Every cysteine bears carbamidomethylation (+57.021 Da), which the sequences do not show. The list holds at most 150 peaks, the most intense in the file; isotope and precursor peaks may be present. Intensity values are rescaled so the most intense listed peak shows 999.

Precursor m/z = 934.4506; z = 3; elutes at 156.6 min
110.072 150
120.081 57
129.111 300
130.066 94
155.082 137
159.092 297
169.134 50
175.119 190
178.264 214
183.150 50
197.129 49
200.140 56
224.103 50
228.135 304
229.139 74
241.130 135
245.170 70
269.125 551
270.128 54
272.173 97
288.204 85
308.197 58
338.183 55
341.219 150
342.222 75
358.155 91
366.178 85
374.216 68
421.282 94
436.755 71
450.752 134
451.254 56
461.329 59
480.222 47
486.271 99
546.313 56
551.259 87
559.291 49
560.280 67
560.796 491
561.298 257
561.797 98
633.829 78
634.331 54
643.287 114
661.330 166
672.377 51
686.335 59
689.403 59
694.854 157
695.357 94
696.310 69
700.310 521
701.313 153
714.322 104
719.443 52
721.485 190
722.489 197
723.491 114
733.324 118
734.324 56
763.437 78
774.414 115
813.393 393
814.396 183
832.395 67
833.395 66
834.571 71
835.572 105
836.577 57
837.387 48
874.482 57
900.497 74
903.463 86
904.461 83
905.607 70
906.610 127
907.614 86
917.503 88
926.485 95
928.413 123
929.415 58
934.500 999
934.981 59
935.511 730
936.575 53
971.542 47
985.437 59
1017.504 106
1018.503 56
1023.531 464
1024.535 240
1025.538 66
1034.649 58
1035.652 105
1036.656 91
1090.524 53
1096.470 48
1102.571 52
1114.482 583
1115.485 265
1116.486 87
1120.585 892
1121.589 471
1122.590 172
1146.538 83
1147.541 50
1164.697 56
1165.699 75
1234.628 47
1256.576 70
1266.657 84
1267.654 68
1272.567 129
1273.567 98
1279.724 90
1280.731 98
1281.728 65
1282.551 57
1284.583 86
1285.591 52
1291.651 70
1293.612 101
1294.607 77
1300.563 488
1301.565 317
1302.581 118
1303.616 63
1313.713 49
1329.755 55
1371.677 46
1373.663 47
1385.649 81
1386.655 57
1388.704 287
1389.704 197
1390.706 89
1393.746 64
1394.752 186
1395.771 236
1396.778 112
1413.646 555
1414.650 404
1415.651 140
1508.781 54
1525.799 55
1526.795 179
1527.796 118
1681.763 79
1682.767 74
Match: STTWTHVDGEWLPGNPPLIGPTSHAM
P(correct): 99%
Calculated monoisotopic mass: 2800.3279 Da | Bond coverage: 15 of 25 | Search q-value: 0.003 | Protein: Probable branched-chain-amino-acid aminotransferase (ilvE1, Q2KAZ1) | Location: 9-34 | Protein's organism: Rhizobium etli | Observed mass: 2800.330 Da | Specificity: one end was not made by the enzyme | Order taken from the database: S1-H6, P21-S23, H24-M26
Peak identities: imm(H) 110.072; int PG 155.082; imm(W) 159.092; int PGN 269.125; int PGN isotope 270.128; int PPL 308.197; int THV 338.183; y3 358.155; int PGNP 366.178; int PPLI 421.282; y11^2+ 560.796; y11^2+ isotope 561.298; y11^2+ 2nd isotope 561.797; y6 643.287; y14-NH3^2+ 686.335; y14^2+ 694.854; y14^2+ isotope 695.357; b6-H2O 696.310; y7 700.310; y7 isotope 701.313; b6 714.322; b7 813.393; b7 isotope 814.396; y9 926.485; b8 928.413; b8 isotope 929.415; b9 985.437; y10 1023.531; y10 isotope 1024.535; y10 2nd isotope 1025.538; b10-H2O 1096.470; y11-H2O 1102.571; b10 1114.482; b10 isotope 1115.485; b10 2nd isotope 1116.486; y11 1120.585; y11 isotope 1121.589; y11 2nd isotope 1122.590; y12 1234.628; a11 1272.567; a11 isotope 1273.567; b11-H2O 1282.551; y13 1291.651; b11 1300.563; b11 isotope 1301.565; y14-NH3 1371.677; a12 1385.649; a12 isotope 1386.655; y14 1388.704; y14 isotope 1389.704; y14 2nd isotope 1390.706; b12 1413.646; b12 isotope 1414.650; b12 2nd isotope 1415.651; b15 1681.763; b15 isotope 1682.767

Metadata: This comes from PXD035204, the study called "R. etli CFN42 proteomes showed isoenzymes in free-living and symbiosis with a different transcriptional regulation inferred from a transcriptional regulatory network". Taxon: Rhizobium etli CFN 42. Conditions of this sample: strain: CFN42; material: free-living cells; setting: free-living culture; time: 6 h growth; medium: minimal medium with ammonium chloride and succinate. Protease: trypsin. Mass spectrometer LTQ, fragmentation HCD.